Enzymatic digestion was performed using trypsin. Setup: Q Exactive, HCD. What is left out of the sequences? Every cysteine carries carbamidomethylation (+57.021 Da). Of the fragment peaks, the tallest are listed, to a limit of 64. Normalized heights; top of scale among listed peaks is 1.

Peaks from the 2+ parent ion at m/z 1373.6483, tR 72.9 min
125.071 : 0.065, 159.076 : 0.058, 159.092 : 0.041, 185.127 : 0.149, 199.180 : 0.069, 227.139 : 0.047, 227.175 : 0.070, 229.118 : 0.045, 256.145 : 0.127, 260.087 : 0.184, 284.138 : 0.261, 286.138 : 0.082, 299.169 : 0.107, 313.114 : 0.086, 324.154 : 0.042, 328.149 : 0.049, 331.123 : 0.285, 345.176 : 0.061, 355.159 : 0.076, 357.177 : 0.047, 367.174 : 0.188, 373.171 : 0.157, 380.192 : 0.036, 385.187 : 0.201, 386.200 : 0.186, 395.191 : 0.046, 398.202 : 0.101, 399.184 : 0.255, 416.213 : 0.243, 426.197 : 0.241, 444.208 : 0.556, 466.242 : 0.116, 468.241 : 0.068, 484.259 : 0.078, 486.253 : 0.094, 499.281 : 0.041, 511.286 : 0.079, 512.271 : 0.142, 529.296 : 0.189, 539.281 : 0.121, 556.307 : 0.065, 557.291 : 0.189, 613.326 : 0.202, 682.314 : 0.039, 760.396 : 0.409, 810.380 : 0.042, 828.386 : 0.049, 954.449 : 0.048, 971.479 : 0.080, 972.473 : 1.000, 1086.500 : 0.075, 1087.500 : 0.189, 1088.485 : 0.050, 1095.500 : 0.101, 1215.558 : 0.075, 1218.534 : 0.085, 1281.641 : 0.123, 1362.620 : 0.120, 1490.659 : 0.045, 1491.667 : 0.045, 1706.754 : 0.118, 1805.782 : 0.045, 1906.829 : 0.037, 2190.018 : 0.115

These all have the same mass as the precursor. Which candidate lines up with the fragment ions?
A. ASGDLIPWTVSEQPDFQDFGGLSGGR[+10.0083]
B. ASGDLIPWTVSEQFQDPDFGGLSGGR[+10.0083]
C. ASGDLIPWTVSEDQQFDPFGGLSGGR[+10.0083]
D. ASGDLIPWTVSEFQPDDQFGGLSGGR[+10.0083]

Answer: B

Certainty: very high
Assigned peaks:
y1	185.127
y3	299.169
y4	386.200
y5	499.281
y6	556.307
y7	613.326
y8	760.396
y10	972.473
y11	1087.500
y12	1215.558
y13	1362.620
y16	1706.754
y20	2190.018
y20^2	1095.500
b2	159.076
b4	331.123
b5	444.208
b6	557.291
y20-H2O^2	1086.500
b4-H2O	313.114
b5-H2O	426.197
b6-H2O	539.281
a5	416.213
a6	529.296
int. LI-CO	199.180
int. LI	227.175
int. DL	229.118
int. PW-CO	256.145
int. SGD	260.087
int. PW	284.138
int. GDL	286.138
int. PWT-H2O	367.174
int. SGDL	373.171
int. PWT	385.187
immonium W	159.092